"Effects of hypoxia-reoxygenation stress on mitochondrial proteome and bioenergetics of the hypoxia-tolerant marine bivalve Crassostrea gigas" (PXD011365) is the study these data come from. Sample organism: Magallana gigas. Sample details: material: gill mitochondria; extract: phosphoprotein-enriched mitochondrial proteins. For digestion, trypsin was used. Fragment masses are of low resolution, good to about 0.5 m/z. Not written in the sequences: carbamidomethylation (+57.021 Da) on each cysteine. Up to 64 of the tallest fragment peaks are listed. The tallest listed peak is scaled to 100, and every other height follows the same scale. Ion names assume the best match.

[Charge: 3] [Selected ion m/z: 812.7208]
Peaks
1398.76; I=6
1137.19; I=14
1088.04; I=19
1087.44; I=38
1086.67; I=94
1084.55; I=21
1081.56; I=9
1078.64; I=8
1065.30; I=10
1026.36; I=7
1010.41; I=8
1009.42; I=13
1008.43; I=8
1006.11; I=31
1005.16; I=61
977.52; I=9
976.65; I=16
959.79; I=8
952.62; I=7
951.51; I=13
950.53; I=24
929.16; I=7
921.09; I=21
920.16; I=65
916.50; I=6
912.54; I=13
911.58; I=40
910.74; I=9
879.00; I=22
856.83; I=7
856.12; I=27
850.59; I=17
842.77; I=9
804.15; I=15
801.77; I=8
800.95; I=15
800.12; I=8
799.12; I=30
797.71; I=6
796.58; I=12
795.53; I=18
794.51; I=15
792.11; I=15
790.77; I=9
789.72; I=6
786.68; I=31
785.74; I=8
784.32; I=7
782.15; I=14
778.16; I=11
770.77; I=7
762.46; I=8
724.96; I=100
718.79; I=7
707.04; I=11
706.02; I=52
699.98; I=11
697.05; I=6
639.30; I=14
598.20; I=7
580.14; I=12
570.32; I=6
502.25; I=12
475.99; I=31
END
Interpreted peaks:
502.25: y4
639.30: y5 +H
950.53: y8 +PTI
475.99: y8++
1065.30: y9 +D
706.02: y12++ +PTF
799.12: y13++ +W
856.12: y14++ +N
920.16: y15++ +Q
976.65: y16++ +I
1005.16: y17++ +G
1086.67: y18++ +Y
724.96: y18+++
598.20: b5
1026.36: b8 +QNW
842.77: b14++
697.05: y12-H2O++
580.14: b5-H2O
1008.43: b8-H2O
1009.42: b8-NH3
570.32: a5
951.51: y8 isotope
1010.41: b8-NH3 isotope
Hits:
* YTYGIQNWPTFDPTIHPEEK: 99%
Mods: none
Elemental formula: C114H158N26O34
Theoretical neutral mass: 2435.1434 Da
Precursor error: -1.2 ppm
Bond coverage: 12 of 19
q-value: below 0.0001
From protein: Heat shock 70 kDa protein 12B (CGI_10005614, K1PZL9)
Taxon: Magallana gigas
Order taken from the database: Y1-T2, P9-F11, P13-T14, P17-K20